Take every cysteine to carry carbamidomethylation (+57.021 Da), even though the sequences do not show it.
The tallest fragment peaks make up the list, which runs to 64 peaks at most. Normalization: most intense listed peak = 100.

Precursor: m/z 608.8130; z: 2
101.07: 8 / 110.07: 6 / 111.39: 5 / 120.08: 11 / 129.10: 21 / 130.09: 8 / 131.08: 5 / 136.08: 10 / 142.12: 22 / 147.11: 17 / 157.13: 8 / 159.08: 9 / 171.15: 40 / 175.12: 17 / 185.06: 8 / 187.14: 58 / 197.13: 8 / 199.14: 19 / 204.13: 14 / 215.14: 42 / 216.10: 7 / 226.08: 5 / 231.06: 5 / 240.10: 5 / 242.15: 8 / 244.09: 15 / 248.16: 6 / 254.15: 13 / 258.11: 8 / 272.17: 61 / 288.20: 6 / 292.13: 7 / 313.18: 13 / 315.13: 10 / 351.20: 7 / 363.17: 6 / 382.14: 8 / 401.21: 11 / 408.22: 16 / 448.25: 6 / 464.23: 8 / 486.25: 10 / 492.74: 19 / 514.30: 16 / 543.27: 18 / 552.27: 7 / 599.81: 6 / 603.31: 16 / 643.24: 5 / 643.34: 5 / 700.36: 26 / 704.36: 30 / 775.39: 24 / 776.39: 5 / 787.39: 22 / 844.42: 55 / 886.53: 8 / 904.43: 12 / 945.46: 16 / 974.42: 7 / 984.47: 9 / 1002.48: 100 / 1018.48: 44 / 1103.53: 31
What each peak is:
ion	m/z
y10	1002.48
y2	272.17
a2	187.14
y8	844.42
b2	215.14
y11	1103.53
y6	700.36
y7	787.39
y10-18^2	492.74
y11-18^2	543.27
y1	175.12
b10	945.46
y4	514.30
b3-18	254.15
y3	401.21
y10-18	984.47
int TG	159.08
y9-18^2	464.23
b2-18	197.13
int GTG	216.10
y11^2	552.27
prec-18^2	599.81
int TG-28	131.08
y5	643.34
Interpretation: ITGTGSGELEPR
Confidence: confident, 99%
Modifications: none; Elemental formula: C50H85N15O20; Theoretical neutral mass: 1215.6095 Da; Error: +1.6 ppm; Share of listed intensity explained: 54%; Backbone bonds with an ion: 10 of 11; Protein's organism: Marchantia polymorpha; Measured neutral mass: 1215.611 Da; Residues whose order the peaks leave open: G3-T4

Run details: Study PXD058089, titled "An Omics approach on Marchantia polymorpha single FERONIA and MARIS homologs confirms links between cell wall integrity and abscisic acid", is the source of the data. Source species: Marchantia polymorpha. Sample details: run type: fraction series; material: thallus with rhizoids; pooled conditions: Tak-1, Tak-2, Mpfer-1, Mpmri-1; extract: strong cation exchange fractionation; fraction: SCX fraction 5. Protease: trypsin. Fragmentation was carried out by HCD, with Q Exactive Plus as the instrument.